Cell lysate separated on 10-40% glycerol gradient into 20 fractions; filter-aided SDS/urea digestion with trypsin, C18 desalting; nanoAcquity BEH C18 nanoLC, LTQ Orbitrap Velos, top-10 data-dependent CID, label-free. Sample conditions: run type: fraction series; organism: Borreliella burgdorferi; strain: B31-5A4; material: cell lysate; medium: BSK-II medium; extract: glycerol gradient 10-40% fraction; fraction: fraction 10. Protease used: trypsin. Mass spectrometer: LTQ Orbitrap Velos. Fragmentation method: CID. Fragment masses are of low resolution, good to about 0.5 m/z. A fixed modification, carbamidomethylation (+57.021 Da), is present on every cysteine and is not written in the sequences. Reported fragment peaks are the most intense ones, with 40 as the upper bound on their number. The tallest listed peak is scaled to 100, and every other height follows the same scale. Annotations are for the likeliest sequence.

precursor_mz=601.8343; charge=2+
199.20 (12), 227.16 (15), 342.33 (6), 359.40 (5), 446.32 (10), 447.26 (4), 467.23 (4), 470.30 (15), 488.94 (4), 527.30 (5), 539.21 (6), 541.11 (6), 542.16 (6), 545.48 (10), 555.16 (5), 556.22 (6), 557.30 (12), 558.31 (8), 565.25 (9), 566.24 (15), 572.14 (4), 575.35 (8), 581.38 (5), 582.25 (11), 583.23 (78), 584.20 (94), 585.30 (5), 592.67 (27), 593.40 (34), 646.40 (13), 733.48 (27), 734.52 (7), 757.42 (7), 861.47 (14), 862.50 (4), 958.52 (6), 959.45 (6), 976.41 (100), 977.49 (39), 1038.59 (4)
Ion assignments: 359.40 [y3 +IVK]; 446.32 [y4 +S]; 575.35 [y5 +E]; 646.40 [y6 +A]; 733.48 [y7 +S]; 861.47 [y8 +Q]; 976.41 [y9 +D]; 488.94 [y9²⁺]; 545.48 [y10²⁺ +L]; 227.16 [b2 +IL]; 470.30 [b4 +DQ]; 557.30 [b5 +S]; 757.42 [b7 +AE]; 958.52 [y9-H2O]; 959.45 [y9-NH3]; 539.21 [b5-H2O]; 1038.59 [b10-H2O]; 199.20 [a2]; 592.67 [p-H2O²⁺]; 447.26 [y4 isotope]; 734.52 [y7 isotope]; 862.50 [y8 isotope]; 977.49 [y9 isotope]
Peptide call: ILDQSAESIVK [confident]
Error: -1.1 ppm
Share of listed intensity explained: 54%
Backbone bonds with an ion: 8 of 10
Neutral mass: 1201.654 Da
Stretches of unproven order: I9-K11